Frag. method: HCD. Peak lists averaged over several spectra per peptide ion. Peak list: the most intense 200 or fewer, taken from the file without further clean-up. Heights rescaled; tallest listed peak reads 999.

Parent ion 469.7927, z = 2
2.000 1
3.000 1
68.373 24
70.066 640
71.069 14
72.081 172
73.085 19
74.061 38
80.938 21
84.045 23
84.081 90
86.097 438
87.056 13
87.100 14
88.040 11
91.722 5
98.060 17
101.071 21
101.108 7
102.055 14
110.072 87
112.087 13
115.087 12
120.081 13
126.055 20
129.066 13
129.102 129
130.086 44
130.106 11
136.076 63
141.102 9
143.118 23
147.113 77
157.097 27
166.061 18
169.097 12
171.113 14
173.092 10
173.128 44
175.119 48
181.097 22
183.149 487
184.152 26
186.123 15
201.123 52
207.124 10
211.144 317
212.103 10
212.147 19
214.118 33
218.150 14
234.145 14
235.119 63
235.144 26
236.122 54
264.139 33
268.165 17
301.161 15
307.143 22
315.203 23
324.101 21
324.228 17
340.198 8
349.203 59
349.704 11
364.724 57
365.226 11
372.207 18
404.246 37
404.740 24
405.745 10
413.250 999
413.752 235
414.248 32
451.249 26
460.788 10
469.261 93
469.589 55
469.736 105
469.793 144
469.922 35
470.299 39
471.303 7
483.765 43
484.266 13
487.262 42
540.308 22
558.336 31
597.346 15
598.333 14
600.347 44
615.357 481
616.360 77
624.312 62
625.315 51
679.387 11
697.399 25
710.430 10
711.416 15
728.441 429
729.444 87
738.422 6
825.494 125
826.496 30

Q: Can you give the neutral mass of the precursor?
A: 937.571 Da, where the mass equals 2 times (m/z − 1.00728).

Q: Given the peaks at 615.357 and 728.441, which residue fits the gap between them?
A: The spacing of 113.084 matches leucine or isoleucine (L/I), whose residue mass is 113.084.

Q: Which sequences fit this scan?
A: LPLGSRPAK
Certainty: 0.99

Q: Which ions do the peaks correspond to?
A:
70.066: imm(P)
71.069: imm(P) M+1
84.081: imm(K-NH3)
86.097: imm(L/I)
87.100: imm(L/I) M+1
101.108: imm(K)
112.087: imm(R-NH3)
129.102: y1-H2O
130.086: y1-NH3
130.106: y1-H2O M+1
141.102: int. PA-CO
143.118: int. LG-CO
147.113: y1
169.097: int. PA
171.113: int. LG
183.149: a2
184.152: a2 M+1
201.123: y2-NH3
211.144: b2
212.147: b2 M+1
218.150: y2
268.165: int. PLG
301.161: int. GSR
315.203: y3
324.228: b3
364.724: y7^2
365.226: y7^2 M+1
404.246: y8-H2O^2
404.740: y8-NH3^2
413.250: y8^2
413.752: y8^2 M+1
414.248: int. LGSR
460.788: precursor-H2O^2
469.793: precursor^2
470.299: precursor^2 M+1
558.336: y5
597.346: y6-H2O
598.333: y6-NH3
615.357: y6
616.360: y6 M+1
710.430: y7-H2O
711.416: y7-NH3
728.441: y7
729.444: y7 M+1
825.494: y8
826.496: y8 M+1

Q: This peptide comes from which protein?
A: Phosphoenolpyruvate carboxylase (ppc, P00864), residues 694 to 702.

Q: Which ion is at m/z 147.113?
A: The m/z 147.113 peak is y1, meaning the last residue (K), charge 1+.

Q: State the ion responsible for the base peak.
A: Identity of m/z 413.250: y8^2 - the last 8 residues (PLGSRPAK), charge 2+.

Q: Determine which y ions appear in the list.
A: y1, y2, y3, y5, y6, y7 and y8.